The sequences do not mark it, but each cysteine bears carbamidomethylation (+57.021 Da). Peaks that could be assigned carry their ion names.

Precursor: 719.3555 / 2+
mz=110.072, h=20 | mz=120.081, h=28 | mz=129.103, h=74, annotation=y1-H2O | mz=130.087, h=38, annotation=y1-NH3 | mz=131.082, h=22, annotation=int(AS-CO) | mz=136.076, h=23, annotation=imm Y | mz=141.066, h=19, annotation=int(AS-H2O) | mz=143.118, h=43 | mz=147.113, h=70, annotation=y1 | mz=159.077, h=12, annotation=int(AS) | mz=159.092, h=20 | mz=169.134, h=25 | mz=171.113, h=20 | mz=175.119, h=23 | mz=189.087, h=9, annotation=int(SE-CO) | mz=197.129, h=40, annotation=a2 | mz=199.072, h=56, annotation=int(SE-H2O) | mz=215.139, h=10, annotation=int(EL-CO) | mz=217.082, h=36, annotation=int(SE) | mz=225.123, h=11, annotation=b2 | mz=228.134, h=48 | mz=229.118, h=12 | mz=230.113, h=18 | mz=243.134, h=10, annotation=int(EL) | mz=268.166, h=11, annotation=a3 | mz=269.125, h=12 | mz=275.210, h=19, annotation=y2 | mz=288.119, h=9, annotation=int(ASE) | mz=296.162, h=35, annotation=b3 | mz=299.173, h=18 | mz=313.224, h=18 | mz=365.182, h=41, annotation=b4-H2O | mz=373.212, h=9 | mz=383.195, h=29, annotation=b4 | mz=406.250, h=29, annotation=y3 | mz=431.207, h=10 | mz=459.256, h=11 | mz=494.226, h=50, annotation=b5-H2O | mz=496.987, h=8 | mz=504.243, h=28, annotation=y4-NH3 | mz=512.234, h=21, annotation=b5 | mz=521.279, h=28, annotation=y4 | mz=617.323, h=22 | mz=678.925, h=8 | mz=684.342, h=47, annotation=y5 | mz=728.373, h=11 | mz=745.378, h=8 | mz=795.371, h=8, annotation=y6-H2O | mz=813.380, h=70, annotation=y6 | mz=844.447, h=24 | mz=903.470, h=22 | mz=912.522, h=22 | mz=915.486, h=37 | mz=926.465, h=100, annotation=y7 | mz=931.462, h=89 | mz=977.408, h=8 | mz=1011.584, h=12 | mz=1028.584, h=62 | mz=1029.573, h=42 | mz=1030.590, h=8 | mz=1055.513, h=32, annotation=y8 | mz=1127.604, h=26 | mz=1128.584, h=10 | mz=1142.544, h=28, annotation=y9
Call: [Gln->pyro-Glu]-QLASELEYDMKK - 90%
PTMs: cyclisation to pyroglutamate on the N-terminus
Chemical formula: C63H100N14O22S
Calculated monoisotopic mass: 1436.6857 Da
Mass error: +7.4 ppm
Explained intensity: 57%
Cleavages seen: 10 of 11
Protein: Condensin-2 complex subunit D3 (NCAPD3, P42695)
Residues: 1247-1258
Protein's organism: Homo sapiens

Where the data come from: The material is from Homo sapiens. Experimental condition: strain: HEK293T; material: cells; method: Q Exactive, data-dependent MS/MS. The digest was prepared with trypsin. How were the ions fragmented? By HCD.